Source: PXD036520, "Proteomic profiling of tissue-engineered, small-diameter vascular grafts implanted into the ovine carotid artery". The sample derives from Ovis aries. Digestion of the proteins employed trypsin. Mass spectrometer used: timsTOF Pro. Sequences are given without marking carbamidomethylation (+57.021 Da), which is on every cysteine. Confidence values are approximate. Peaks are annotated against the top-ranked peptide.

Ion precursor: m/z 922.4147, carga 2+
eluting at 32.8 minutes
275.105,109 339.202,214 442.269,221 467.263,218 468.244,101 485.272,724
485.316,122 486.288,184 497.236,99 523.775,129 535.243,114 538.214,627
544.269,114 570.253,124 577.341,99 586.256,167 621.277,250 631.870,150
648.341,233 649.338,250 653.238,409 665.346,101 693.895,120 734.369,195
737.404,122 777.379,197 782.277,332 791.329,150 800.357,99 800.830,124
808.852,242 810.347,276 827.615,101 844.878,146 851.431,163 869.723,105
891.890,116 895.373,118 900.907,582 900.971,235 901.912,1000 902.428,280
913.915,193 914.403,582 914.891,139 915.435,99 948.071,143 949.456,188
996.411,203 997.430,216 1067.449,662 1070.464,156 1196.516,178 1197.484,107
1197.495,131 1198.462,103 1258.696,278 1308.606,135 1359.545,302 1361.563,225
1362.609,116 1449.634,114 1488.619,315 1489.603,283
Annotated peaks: b3-NH3 (339.202) | b4-H2O (467.263) | b4-NH3 (468.244) | b4 (485.272) | y4 (538.214) | b5 (648.341) | y5 (653.238) | b6 (777.379) | y6 (782.277) | y13^2+ (808.852) | y7 (895.373) | prec-NH3^2+ (913.915) | b8 (949.456) | y8 (996.411) | y9 (1067.449) | y10 (1196.516) | y11 (1359.545) | b12-NH3 (1449.634) | y12 (1488.619)
Proposed sequence: [+43.0058]-LAKEYEATLEDCCAK
ID confidence: 80%
Precursor neutral mass: 1842.815 Da